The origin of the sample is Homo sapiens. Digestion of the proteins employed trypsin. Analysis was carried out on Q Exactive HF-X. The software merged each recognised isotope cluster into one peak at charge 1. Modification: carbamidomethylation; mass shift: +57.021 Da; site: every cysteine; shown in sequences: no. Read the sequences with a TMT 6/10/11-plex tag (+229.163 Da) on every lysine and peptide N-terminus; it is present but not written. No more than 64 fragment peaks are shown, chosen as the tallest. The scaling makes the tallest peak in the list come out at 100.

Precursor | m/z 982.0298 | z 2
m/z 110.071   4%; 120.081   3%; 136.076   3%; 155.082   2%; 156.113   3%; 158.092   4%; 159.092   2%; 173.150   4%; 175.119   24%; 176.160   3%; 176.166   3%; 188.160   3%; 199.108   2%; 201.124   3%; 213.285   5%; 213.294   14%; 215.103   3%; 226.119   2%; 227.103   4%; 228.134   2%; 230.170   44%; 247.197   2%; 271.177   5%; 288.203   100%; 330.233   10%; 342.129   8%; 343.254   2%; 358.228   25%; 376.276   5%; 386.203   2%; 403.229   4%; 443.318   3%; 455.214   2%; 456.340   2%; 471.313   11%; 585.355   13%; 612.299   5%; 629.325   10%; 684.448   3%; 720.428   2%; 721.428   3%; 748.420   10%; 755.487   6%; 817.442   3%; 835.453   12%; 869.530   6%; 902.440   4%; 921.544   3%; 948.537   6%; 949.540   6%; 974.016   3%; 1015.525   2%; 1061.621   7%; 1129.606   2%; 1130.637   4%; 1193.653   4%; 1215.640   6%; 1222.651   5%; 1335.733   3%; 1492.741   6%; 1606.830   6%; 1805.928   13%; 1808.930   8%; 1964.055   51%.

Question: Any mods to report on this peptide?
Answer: No reportable modification.

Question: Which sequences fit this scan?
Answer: QLNYSLLCLPEDIR
Probability: 0.99

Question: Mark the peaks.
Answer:
- y1, 175.119
- y2, 288.203
- y3, 403.229
- y5, 629.325
- y7, 902.440
- y8, 1015.525
- y10, 1215.640
- y12, 1492.741
- b1, 358.228
- b2, 471.313
- b3, 585.355
- b4, 748.420
- b5, 835.453
- b6, 948.537
- b7, 1061.621
- y1-17, 158.092
- y2-17, 271.177
- y3-17, 386.203
- y5-17, 612.299
- b5-18, 817.442
- a1, 330.233
- a2, 443.318
- a4, 720.428
- internal-PE-28, 199.108
- internal-SL, 201.124
- internal-PE, 227.103
- internal-LN, 228.134
- internal-PED, 342.129
- internal-LPED, 455.214
- Imm-Y, 136.076
- whole tag, 230.170
- b6 isotope, 949.540

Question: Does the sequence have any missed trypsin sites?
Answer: No missed cleavages.

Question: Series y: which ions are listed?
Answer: y1, y2, y3, y5, y7, y8, y10 and y12.

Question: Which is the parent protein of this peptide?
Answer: Polyunsaturated fatty acid lipoxygenase ALOX15B (ALOX15B, O15296), residues 448 to 461.

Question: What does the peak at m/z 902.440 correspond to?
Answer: The peak at m/z 902.440 is the ion y7, which here means the last 7 residues (CLPEDIR), charge 1+.